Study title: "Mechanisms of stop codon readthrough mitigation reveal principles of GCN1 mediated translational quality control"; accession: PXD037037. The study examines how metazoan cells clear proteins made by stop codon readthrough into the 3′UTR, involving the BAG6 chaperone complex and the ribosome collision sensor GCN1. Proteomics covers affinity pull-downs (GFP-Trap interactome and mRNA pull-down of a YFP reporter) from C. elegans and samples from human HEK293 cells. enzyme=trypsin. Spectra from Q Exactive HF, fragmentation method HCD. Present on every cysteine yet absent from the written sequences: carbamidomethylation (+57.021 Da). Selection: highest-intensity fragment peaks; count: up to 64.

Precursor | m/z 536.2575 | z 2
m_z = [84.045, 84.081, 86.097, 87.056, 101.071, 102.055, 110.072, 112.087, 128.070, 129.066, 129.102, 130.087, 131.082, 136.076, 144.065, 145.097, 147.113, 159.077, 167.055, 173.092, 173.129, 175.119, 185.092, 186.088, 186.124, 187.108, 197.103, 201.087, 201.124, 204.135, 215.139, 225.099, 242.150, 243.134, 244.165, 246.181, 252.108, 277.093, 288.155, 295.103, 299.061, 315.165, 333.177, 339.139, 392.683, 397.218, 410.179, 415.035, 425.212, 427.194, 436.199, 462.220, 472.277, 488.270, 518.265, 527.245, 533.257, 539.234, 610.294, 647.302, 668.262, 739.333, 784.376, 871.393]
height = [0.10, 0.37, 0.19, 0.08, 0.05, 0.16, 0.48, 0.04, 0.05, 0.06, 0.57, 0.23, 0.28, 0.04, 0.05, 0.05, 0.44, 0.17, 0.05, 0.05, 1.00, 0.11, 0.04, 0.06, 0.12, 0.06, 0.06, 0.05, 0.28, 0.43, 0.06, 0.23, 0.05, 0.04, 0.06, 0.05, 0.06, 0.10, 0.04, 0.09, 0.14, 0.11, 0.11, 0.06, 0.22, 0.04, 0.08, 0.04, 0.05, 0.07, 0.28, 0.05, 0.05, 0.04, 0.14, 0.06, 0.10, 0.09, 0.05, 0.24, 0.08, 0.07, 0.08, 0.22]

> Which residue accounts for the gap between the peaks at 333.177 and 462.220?
Observed difference: 129.043. Matching residue: glutamate (E). Residue mass: 129.043.

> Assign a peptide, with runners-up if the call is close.
SLSHNAEEGK (confidence 0.99)

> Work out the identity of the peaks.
[(147.11, "y1"), (204.14, "y2"), (333.18, "y3"), (462.22, "y4"), (533.26, "y5"), (647.30, "y6"), (392.68, "y7^2+"), (871.39, "y8"), (436.20, "y8^2+"), (201.12, "b2"), (288.16, "b3"), (425.21, "b4"), (610.29, "b6"), (739.33, "b7"), (129.10, "y1-H2O"), (130.09, "y1-NH3"), (186.12, "y2-H2O"), (187.11, "y2-NH3"), (315.17, "y3-H2O"), (427.19, "y8-H2O^2+"), (173.13, "a2"), (397.22, "a4"), (173.09, "int(AE-CO)"), (186.09, "int(NA)"), (197.10, "int(SH-CO)"), (201.09, "int(AE)"), (225.10, "int(SH)"), (252.11, "int(HN)"), (339.14, "int(SHN)"), (410.18, "int(SHNA)"), (84.05, "imm(E-H2O)"), (84.08, "imm(K-NH3)"), (86.10, "imm(L/I)"), (87.06, "imm(N)"), (102.06, "imm(E)"), (110.07, "imm(H)")]

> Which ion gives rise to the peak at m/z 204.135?
You are looking at y2 at m/z 204.135, which corresponds to the last 2 residues (GK), charge 1+.

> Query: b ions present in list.
b2, b3, b4, b6 and b7.

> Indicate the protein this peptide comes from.
Importin subunit alpha-2 (ima-2, P91276, Caenorhabditis elegans), residues 7 to 16.

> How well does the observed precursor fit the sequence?
The m/z should be 536.2569 in theory, so the error is +1.1 ppm.